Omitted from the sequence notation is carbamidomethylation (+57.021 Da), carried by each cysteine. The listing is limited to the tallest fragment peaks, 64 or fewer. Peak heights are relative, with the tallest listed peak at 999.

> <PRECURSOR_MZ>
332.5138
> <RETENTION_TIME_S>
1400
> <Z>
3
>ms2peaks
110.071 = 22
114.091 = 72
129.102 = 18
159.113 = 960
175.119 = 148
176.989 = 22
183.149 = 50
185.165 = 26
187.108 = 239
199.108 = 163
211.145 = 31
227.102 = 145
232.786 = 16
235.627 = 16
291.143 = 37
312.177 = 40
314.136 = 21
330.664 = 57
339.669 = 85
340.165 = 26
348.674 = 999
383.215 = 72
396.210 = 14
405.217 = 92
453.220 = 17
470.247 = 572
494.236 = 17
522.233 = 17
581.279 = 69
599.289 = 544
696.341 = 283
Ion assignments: 175.12: y1 +R; 312.18: y2 +H; 383.22: y3 +A; 470.25: y4 +S; 235.63: y4 2+; 599.29: y5 +E; 696.34: y6 +P; 348.67: y6 2+; 232.79: y6 3+; 405.22: y7 2+ +L; 187.11: b2 +SV; 453.22: y4-NH3; 581.28: y5-H2O; 291.14: y5-H2O 2+; 339.67: y6-H2O 2+; 340.17: y6-NH3 2+; 396.21: y7-H2O 2+; 159.11: a2; 183.15: int LP-CO; 199.11: int PE-CO; 211.15: int LP; 227.10: int PE; 314.14: int PES; 522.23: int PESAH; 110.07: imm(H)
Candidate sequences:
#1 SVLPESAHR [0.99]
PTMs: none | Chemical formula: C42H70N14O14 | Calculated mass: 994.5196 Da | Precursor error: -0.0 ppm | Matched intensity: 96% | Protein: BPI fold-containing family B member 1 (BPIFB1, Q8TDL5) | Location: 308-316 | Organism: Homo sapiens | Observed mass: 994.520 Da | Order taken from the database: S1-V2

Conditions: Derived from Homo sapiens. Spectra were acquired by HCD fragmentation.